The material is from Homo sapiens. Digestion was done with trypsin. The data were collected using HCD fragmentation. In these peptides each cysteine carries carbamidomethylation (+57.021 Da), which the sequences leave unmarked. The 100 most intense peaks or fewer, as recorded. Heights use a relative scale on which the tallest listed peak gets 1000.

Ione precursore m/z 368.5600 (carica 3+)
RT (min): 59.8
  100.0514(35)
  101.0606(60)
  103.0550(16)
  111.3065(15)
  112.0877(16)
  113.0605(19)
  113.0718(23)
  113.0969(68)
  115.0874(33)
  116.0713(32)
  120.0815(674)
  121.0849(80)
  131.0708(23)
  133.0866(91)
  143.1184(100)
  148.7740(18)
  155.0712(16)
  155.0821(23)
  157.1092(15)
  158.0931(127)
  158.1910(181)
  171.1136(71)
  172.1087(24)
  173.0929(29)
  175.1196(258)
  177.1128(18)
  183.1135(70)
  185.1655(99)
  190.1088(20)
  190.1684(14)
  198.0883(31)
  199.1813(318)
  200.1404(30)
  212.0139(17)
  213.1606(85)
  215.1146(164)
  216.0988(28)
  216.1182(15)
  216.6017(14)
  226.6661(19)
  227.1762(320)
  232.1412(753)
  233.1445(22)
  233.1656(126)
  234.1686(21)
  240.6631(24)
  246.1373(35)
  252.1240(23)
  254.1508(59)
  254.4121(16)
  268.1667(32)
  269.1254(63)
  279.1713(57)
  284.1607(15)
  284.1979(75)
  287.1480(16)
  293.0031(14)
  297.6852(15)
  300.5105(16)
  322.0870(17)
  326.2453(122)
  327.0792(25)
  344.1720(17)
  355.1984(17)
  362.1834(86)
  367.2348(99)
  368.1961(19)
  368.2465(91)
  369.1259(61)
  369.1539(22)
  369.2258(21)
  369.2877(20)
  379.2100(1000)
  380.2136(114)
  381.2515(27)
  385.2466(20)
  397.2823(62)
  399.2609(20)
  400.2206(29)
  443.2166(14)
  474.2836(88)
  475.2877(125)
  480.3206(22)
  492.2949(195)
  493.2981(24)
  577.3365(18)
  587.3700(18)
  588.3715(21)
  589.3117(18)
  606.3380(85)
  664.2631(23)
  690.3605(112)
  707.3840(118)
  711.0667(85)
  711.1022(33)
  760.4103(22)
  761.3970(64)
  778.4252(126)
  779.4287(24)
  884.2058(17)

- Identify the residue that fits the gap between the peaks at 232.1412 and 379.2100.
  The difference is 147.0688, which corresponds to phenylalanine (F), residue mass 147.0684.

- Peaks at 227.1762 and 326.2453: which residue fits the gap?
  The gap is 99.0691, which matches valine (V), residue mass 99.0684.

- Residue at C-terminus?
  R, that is, arginine.

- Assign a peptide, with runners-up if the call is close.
  ILVATNLFGR [99%]

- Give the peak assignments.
  - 175.1196: y1
- 232.1412: y2
- 379.2100: y3
- 190.1088: y3^2
- 492.2949: y4
- 606.3380: y5
- 707.3840: y6
- 778.4252: y7
- 227.1762: b2
- 326.2453: b3
- 397.2823: b4
- 157.1092: y1-18
- 158.0931: y1-17
- 215.1146: y2-17
- 362.1834: y3-17
- 474.2836: y4-18
- 589.3117: y5-17
- 690.3605: y6-17
- 760.4103: y7-18
- 761.3970: y7-17
- 480.3206: b5-18
- 199.1813: a2
- 369.2877: a4
- 143.1184: VA-28 internal
- 155.0821: AT-18 internal
- 171.1136: VA internal
- 173.0929: AT internal
- 185.1655: LV-28 internal
- 198.0883: TN-18 internal
- 213.1606: LV internal
- 216.0988: TN internal
- 284.1979: LVA internal
- 385.2466: LVAT internal
- 400.2206: ATNL internal
- 112.0877: R-17 immonium
- 120.0815: F immonium
- 121.0849: F immonium M+1
- 216.1182: y2-17 M+1
- 233.1445: y2 M+1
- 380.2136: y3 M+1
- 493.2981: y4 M+1
- 779.4287: y7 M+1

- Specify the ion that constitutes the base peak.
  Ion: y3. m/z: 379.2100. Corresponds to the last 3 residues (FGR), charge 1+.

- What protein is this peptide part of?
  ATP-dependent RNA helicase DDX39A (DDX39A, O00148), residues 339 to 348; number of other genes with the same peptide: 1.

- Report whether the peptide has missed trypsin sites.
  Missed cleavages: none.